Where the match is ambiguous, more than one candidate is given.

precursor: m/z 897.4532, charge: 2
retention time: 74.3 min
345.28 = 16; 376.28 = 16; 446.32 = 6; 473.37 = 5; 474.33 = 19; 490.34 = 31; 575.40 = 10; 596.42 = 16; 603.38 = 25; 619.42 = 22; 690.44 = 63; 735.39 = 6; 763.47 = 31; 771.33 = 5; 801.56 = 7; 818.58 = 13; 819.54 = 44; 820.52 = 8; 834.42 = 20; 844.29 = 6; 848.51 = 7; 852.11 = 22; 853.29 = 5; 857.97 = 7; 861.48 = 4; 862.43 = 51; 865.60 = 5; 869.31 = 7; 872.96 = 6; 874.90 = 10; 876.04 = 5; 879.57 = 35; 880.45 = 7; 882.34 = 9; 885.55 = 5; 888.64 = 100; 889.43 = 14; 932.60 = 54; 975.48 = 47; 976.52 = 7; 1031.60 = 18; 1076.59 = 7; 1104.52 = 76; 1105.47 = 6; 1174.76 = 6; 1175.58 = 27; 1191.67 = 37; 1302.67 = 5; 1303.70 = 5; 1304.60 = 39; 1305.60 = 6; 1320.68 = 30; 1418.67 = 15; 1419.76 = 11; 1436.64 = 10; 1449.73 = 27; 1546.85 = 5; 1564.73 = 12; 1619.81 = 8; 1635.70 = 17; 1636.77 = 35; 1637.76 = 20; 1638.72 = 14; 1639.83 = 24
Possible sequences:
1. [TMT6plex]-DEEC[Carbamidomethyl]VLEAENK[TMT6plex]: 99%
Mods: a TMT 6/10/11-plex tag on the N-terminus, carbamidomethylation on C4 and a TMT 6/10/11-plex tag on K11
Chemical formula: C69[13C]8H126N16[15N]2O28S
Calculated monoisotopic mass: 1792.8919 Da
Error: -0.0 ppm
Share of listed intensity explained: 74%
Bonds covered: 10 of 10
Protein match: B-cell receptor-associated protein 29 (BCAP29, Q9UHQ4)
Residues: 168-178
Observed mass: 1792.892 Da
Ions assigned: {"b1": 345.28, "y1": 376.28, "a2": 446.32, "y2-NH3": 473.37, "b2": 474.33, "y2": 490.34, "a3": 575.40, "y8++": 596.42, "b3": 603.38, "y3": 619.42, "y4": 690.44, "a4": 735.39, "b4": 763.47, "y5-H2O": 801.56, "y5": 819.54, "y5 isotope": 820.52, "a5": 834.42, "b5-H2O": 844.29, "b5": 862.43, "parent-H2O++": 888.64, "y6": 932.60, "b6": 975.48, "b6 isotope": 976.52, "y7": 1031.60, "a7": 1076.59, "b7": 1104.52, "b7 isotope": 1105.47, "y8-NH3": 1174.76, "b8": 1175.58, "y8": 1191.67, "y9-H2O": 1302.67, "b9": 1304.60, "b9 isotope": 1305.60, "y9": 1320.68, "b10": 1418.67, "b10 isotope": 1419.76, "y10": 1449.73}

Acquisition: Organism: Homo sapiens. For digestion, trypsin was used. Run on Orbitrap Fusion Lumos, fragmented with CID. Fragment tolerance: 0.5 m/z.